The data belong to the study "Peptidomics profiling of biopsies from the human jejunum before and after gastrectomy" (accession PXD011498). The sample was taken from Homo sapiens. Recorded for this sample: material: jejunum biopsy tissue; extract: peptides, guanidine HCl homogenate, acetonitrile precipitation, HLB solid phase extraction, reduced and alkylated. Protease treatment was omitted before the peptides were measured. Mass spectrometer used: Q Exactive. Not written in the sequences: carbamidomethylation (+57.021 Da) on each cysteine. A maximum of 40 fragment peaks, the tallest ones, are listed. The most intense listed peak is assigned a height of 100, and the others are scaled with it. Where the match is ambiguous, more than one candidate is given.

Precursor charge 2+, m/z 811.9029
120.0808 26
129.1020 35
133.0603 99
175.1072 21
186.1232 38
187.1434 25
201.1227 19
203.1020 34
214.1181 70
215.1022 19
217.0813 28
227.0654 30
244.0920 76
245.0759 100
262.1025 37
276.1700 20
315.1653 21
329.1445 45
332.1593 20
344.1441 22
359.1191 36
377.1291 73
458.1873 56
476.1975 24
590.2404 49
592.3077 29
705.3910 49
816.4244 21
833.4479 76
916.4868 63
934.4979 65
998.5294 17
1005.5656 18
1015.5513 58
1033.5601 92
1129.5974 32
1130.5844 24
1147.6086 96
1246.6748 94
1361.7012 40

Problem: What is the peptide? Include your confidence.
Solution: TTFKNLQTVNVDEN
Chance of being right: 0.99
Also possible: none close

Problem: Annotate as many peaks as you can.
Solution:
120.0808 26 immonium F
129.1020 35 ?
133.0603 99 y1
175.1072 21 a2
186.1232 38 internal-VN-CO
187.1434 25 ?
201.1227 19 internal-TV
203.1020 34 b2
214.1181 70 internal-VN
215.1022 19 internal-VD
217.0813 28 ?
227.0654 30 ?
244.0920 76 y2-H2O
245.0759 100 y2-NH3
262.1025 37 y2
276.1700 20 internal-FK
315.1653 21 internal-TVN
329.1445 45 internal-NVD
332.1593 20 b3-H2O
344.1441 22 internal-VDE
359.1191 36 y3-H2O
377.1291 73 y3
458.1873 56 y4-H2O
476.1975 24 y4
590.2404 49 y5
592.3077 29 b5
705.3910 49 b6
816.4244 21 b7-NH3
833.4479 76 b7
916.4868 63 b8-H2O
934.4979 65 b8
998.5294 17 ?
1005.5656 18 a9
1015.5513 58 b9-H2O
1033.5601 92 b9
1129.5974 32 b10-H2O
1130.5844 24 b10-NH3
1147.6086 96 b10
1246.6748 94 b11
1361.7012 40 b12

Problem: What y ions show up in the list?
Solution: y1, y2, y3, y4 and y5.